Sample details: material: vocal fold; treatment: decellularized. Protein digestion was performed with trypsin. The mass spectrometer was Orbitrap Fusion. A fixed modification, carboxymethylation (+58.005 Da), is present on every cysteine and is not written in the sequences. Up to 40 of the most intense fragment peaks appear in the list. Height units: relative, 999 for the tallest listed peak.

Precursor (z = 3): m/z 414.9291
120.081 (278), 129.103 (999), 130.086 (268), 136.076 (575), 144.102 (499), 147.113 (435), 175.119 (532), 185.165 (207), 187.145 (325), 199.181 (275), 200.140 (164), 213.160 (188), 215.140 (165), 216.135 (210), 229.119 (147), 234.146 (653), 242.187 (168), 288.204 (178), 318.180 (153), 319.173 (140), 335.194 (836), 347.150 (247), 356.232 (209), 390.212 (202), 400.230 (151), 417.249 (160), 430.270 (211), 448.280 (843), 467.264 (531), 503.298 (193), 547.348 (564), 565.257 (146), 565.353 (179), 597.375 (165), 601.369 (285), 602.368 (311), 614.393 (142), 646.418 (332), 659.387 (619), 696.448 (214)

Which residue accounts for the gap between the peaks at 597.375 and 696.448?
The residue matching the gap of 99.073 is valine (V), residue mass 99.068.

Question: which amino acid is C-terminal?
K = lysine.

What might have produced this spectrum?
IKNLQVVLTSK
Confidence in the match: confident, 99%
Not ruled out: none found

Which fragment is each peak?
mz,ion
129.103,y1-H2O
130.086,y1-NH3
147.113,y1
185.165,internal-VL-CO
187.145,internal-LT-CO
213.160,internal-VL
215.140,internal-LT
216.135,y2-H2O
234.146,y2
242.187,b2
335.194,y3
356.232,b3
430.270,y4-H2O
448.280,y4
547.348,y5
565.353,y10^2
597.375,b5
646.418,y6
696.448,b6

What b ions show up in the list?
b2, b3, b5 and b6.